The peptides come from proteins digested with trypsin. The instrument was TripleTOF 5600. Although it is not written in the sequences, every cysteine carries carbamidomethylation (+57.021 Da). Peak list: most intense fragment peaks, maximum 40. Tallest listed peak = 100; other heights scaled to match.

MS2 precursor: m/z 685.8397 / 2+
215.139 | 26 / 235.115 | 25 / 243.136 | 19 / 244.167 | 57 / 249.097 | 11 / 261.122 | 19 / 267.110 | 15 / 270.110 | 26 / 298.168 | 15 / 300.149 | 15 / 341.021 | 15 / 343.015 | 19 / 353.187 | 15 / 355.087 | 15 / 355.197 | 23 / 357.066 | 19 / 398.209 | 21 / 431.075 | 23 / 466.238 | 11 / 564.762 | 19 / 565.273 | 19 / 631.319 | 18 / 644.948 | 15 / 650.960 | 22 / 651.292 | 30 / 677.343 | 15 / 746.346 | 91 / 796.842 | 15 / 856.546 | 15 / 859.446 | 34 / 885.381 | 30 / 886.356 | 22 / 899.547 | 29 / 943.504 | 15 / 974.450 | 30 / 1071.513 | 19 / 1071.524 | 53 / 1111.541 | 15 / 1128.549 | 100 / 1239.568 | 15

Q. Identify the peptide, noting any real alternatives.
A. LEGPDIDCNLPK (highly likely, 90%)

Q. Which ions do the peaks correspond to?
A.
a2 215.139
b2 243.136
y2 244.167
int GPD 270.110
y10++ 564.762
y5 631.319
y6 746.346
y7 859.446
y8 974.450
y9 1071.513
y10 1128.549
y11-H2O 1239.568

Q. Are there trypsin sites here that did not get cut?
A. There are none.